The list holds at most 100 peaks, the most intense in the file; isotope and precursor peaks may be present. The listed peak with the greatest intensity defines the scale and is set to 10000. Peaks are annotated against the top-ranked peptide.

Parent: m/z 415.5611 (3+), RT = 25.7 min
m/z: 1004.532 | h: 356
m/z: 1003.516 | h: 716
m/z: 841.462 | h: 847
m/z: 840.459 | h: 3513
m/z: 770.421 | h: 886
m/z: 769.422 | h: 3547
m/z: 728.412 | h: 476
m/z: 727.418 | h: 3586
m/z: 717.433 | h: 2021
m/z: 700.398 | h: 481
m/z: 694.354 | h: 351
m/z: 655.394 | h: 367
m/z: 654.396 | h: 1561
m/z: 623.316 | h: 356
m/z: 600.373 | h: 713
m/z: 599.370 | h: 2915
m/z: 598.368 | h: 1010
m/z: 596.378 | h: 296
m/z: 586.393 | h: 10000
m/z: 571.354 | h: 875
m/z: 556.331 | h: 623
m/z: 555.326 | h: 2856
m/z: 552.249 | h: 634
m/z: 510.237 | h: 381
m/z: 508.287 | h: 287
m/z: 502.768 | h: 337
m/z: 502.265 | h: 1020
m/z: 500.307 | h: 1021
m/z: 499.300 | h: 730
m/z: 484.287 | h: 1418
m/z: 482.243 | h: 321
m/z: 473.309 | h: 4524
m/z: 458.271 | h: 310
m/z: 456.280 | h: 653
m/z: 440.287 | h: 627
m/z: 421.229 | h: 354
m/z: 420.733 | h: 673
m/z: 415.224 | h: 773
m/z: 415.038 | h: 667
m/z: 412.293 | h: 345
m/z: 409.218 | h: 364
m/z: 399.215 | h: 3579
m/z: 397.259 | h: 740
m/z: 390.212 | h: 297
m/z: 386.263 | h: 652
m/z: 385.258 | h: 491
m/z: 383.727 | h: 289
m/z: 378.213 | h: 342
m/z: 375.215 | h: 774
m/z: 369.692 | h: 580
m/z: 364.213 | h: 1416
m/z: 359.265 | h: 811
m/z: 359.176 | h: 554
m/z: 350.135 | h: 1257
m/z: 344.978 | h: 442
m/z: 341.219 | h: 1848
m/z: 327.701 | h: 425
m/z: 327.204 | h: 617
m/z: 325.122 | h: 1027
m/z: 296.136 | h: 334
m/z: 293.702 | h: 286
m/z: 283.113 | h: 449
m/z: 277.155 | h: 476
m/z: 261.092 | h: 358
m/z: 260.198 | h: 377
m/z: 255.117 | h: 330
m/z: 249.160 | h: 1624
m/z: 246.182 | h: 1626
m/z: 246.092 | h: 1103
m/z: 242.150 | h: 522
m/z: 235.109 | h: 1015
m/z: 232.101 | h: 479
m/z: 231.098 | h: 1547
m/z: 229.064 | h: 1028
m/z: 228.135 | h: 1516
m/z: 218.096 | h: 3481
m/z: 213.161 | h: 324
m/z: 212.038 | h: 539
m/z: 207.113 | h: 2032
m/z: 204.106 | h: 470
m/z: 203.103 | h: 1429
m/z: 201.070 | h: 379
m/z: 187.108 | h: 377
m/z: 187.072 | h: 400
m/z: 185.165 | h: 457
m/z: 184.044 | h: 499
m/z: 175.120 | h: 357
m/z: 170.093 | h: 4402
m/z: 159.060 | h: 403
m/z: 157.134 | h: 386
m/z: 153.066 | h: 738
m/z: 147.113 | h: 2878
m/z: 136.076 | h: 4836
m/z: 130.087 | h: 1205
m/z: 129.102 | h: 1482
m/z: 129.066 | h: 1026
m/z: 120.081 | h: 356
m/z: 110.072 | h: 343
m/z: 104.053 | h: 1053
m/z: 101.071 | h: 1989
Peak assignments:
147.11 y1 +K
260.20 y2 +L
397.26 y3 +H
484.29 y4 +S
555.33 y5 +A
654.40 y6 +V
327.70 y6++
769.42 y7 +D
840.46 y8 +A
420.73 y8++
1003.52 y9 +Y
502.27 y9++
129.07 b2 +GA
242.15 b3 +I
129.10 y1-H2O
130.09 y1-NH3
101.07 a2
296.14 int ASH
350.14 int YAD
409.22 int ASHL
110.07 immonium H
136.08 immonium Y
502.77 y9++ isotope
556.33 y5 isotope
655.39 y6 isotope
770.42 y7 isotope
841.46 y8 isotope
Peptide: GAIYADVASHLK
Certainty: very strong
PTMs: none
Formula: C56H89N15O17
Monoisotopic mass: 1243.6561 Da
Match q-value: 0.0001
Neutral mass: 1243.661 Da
Order not shown by the fragments: G1-A2
Probably mixed in: NMLNLVK [z=2] - b2 246.09, y2 246.18, b3 359.18, y3 359.27, y4 473.31, y5 586.39, y6 717.43

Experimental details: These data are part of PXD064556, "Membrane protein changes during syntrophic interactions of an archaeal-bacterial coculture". Organisms in this study: Nitratidesulfovibrio vulgaris str. Hildenborough and Methanococcus maripaludis S2. Conditions of this sample: treatment: monoculture; material: whole cells; medium: CCMA medium, anaerobic, 37 °C; time: stationary phase. Protein digestion was performed with trypsin. The mass spectrometer used was Orbitrap Exploris 480, with HCD as the fragmentation method.